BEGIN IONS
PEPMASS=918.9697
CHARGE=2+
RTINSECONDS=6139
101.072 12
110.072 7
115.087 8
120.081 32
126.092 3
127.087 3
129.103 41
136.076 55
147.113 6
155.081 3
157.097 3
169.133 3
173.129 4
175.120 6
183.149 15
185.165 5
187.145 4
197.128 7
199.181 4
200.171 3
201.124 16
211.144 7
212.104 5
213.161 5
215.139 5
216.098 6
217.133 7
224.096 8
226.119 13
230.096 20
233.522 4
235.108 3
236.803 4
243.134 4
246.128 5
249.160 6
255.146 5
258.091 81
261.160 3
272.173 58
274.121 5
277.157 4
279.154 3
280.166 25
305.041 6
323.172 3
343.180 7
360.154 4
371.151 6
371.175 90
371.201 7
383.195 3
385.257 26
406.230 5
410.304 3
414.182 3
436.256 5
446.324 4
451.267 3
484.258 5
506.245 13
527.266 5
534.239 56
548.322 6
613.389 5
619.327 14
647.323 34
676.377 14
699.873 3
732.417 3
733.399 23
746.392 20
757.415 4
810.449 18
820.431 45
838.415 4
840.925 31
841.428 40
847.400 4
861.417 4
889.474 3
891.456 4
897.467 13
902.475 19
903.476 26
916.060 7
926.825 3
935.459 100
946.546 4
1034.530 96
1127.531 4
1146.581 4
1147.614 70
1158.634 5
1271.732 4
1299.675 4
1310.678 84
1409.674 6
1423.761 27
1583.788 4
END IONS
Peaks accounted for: a1 (129.103) | Imm-Y (136.076) | b1 (157.097) | y1 (175.120) | internal-LP-CO (183.149) | internal-LV-CO (185.165) | internal-LP (211.144) | internal-LV (213.161) | internal-PC[Carbamidomethyl]-CO (230.096) | internal-AY (235.108) | internal-C[Carbamidomethyl]I-CO (246.128) | internal-IY-CO (249.160) | y2-NH3 (255.146) | internal-PC[Carbamidomethyl] (258.091) | y2 (272.173) | internal-C[Carbamidomethyl]I (274.121) | internal-IY (277.157) | internal-PC[Carbamidomethyl]I (371.175) | y3 (385.257) | b3 (414.182) | b4 (527.266) | internal-PC[Carbamidomethyl]IY (534.239) | y4 (548.322) | y12-NH3^2 (647.323) | y6 (676.377) | y7 (733.399) | internal-PC[Carbamidomethyl]IYLV (746.392) | y8 (820.431) | y15^2 (840.925) | y15^2+i (841.428) | b7 (902.475) | y9 (935.459) | y10 (1034.530) | y11 (1147.614) | y12 (1310.678) | y13 (1423.761) | y14 (1583.788)
Rank 1: [Carbamyl]-LPC[Carbamidomethyl]IYLVDSGGAYLPR, confident
Elemental formula: C83H129N21O24S
Theoretical neutral mass: 1835.9240 Da
Bonds covered: 14 of 15
Order not shown by the fragments: G11-A12

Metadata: The material is from Homo sapiens. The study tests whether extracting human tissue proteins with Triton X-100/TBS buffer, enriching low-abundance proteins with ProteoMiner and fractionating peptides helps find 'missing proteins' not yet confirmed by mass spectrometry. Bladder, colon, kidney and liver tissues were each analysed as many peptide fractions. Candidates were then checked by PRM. Proteins were cut into peptides with trypsin. Spectra were acquired by HCD fragmentation.